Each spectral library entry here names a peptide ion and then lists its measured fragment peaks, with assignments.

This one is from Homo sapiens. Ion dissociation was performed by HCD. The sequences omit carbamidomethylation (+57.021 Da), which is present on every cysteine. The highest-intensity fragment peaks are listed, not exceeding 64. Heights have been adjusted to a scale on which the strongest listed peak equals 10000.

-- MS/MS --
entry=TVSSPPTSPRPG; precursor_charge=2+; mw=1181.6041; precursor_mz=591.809
Ion m/z & Intensity & annotation \\
173.13 & 10000 & a2 \\
404.72 & 7754 & y8²⁺ \\
982.50 & 7422 & y10 \\
808.43 & 5400 & y8 \\
711.38 & 3806 & y7 \\
201.12 & 3672 & b2 \\
895.46 & 1428 & y9 \\
356.19 & 1178 & y7²⁺ \\
614.32 & 764 & y6 \\
426.25 & 668 & y4 \\
101.07 & 629 &  \\
288.16 & 610 & b3 \\
270.14 & 571 & b3-H2O \\
357.18 & 508 & b4-H2O \\
791.41 & 499 & y8-NH3 \\
221.70 & 467 &  \\
129.10 & 430 &  \\
157.10 & 429 & internal-SP-CO \\
513.28 & 379 & y5 \\
946.48 & 327 &  \\
185.09 & 187 & internal-SP \\
157.06 & 179 &  \\
128.11 & 153 &  \\
347.19 & 147 & y7-H2O²⁺ \\
254.11 & 135 &  \\
147.08 & 126 &  \\
339.17 & 125 &  \\
187.11 & 123 & internal-VS \\
208.11 & 117 &  \\
964.48 & 116 & y10-H2O \\
395.72 & 112 & y8-H2O²⁺ \\
199.11 & 109 & internal-PT \\
790.43 & 104 & y8-H2O \\
473.74 & 102 &  \\
110.07 & 102 &  \\
Confidence: near certain, 99%

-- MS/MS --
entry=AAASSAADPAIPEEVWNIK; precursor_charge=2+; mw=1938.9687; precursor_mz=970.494
Ion m/z & Intensity & annotation \\
1014.53 & 10000 & y8 \\
1295.71 & 5503 & y11 \\
283.14 & 3188 & b4-H2O \\
441.21 & 2869 & b6-H2O \\
370.17 & 2703 & b5-H2O \\
560.32 & 2522 & y4 \\
212.10 & 2346 & internal-AAS-H2O \\
169.10 & 2301 & internal-PA \\
354.18 & 2256 &  \\
143.08 & 2057 & b2 \\
299.14 & 2026 &  \\
214.12 & 2019 & b3 \\
868.43 & 1927 &  \\
120.08 & 1898 &  \\
423.20 & 1771 &  \\
455.22 & 1752 & internal-PEEV \\
228.10 & 1666 &  \\
230.12 & 1644 & internal-AAS \\
352.16 & 1627 &  \\
159.08 & 1598 & internal-AS \\
459.22 & 1499 & b6 \\
356.15 & 1428 & internal-PEE \\
388.18 & 1339 & b5 \\
659.39 & 1234 & y5 \\
645.28 & 1202 & b8 \\
485.20 & 1197 &  \\
414.20 & 1136 &  \\
325.15 & 1133 &  \\
210.09 & 1123 &  \\
374.24 & 1119 & y3 \\
141.10 & 1116 & internal-PA-CO \\
396.19 & 1039 &  \\
512.25 & 1031 & b7-H2O \\
755.34 & 994 & internal-PEEVWN \\
301.15 & 970 & b4 \\
281.13 & 956 &  \\
1410.72 & 952 & y12 \\
115.09 & 937 & a2 \\
1149.61 & 919 &  \\
256.13 & 903 &  \\
1127.62 & 897 & y9 \\
227.10 & 880 & internal-PE \\
199.11 & 864 & internal-PE-CO \\
813.38 & 823 & b10 \\
345.14 & 545 & internal-SAAD \\
738.31 & 545 &  \\
185.09 & 543 &  \\
147.11 & 540 & y1 \\
254.12 & 535 &  \\
357.22 & 533 & y3-NH3 \\
195.08 & 532 &  \\
432.17 & 522 &  \\
788.43 & 518 & y6 \\
926.46 & 511 & b11 \\
641.30 & 500 & internal-PEEVW \\
258.11 & 498 & internal-AAD \\
240.13 & 487 &  \\
372.19 & 477 &  \\
129.10 & 474 & y1-H2O \\
343.16 & 467 &  \\
327.13 & 460 &  \\
556.24 & 453 &  \\
613.30 & 452 &  \\
301.13 & 449 &  \\
Confidence: near certain, 99%

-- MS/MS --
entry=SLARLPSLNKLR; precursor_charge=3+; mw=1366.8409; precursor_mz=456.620
Ion m/z & Intensity & annotation \\
173.13 & 10000 & a2 \\
129.10 & 6270 &  \\
439.10 & 5649 &  \\
120.08 & 5312 &  \\
584.37 & 5259 & y10²⁺ \\
137.12 & 5078 &  \\
110.07 & 3171 &  \\
359.13 & 2407 &  \\
136.08 & 2372 &  \\
201.12 & 2340 & b2 \\
530.34 & 2252 & y4 \\
102.05 & 2065 &  \\
147.08 & 1743 &  \\
175.12 & 1626 & y1 \\
143.12 & 1556 &  \\
725.43 & 1351 & b7 \\
575.86 & 1288 & y10-NH3²⁺ \\
130.05 & 1218 &  \\
280.21 & 1164 &  \\
181.14 & 1029 &  \\
185.16 & 953 &  \\
104.05 & 849 &  \\
150.06 & 840 &  \\
416.30 & 838 & y3 \\
588.35 & 826 &  \\
428.26 & 806 & b4 \\
101.07 & 797 &  \\
541.35 & 776 & b5 \\
687.41 & 763 &  \\
186.12 & 742 &  \\
197.13 & 718 &  \\
288.20 & 709 & y2 \\
643.42 & 693 & y5 \\
414.10 & 648 &  \\
640.92 & 646 & y11²⁺ \\
156.08 & 640 &  \\
166.09 & 638 &  \\
132.10 & 637 &  \\
341.22 & 635 &  \\
226.12 & 620 &  \\
169.13 & 618 &  \\
883.53 & 598 &  \\
129.07 & 589 &  \\
159.09 & 575 &  \\
157.13 & 562 &  \\
707.42 & 562 & b7-H2O \\
128.11 & 560 &  \\
171.11 & 551 &  \\
106.05 & 542 &  \\
243.09 & 535 &  \\
886.46 & 515 &  \\
349.65 & 491 &  \\
213.09 & 490 &  \\
183.15 & 487 &  \\
644.33 & 485 &  \\
251.15 & 484 &  \\
730.45 & 469 & y6 \\
726.42 & 467 &  \\
683.37 & 464 &  \\
215.14 & 462 &  \\
147.11 & 455 &  \\
211.14 & 455 &  \\
187.11 & 451 &  \\
199.18 & 450 &  \\
Confidence: near certain, 99%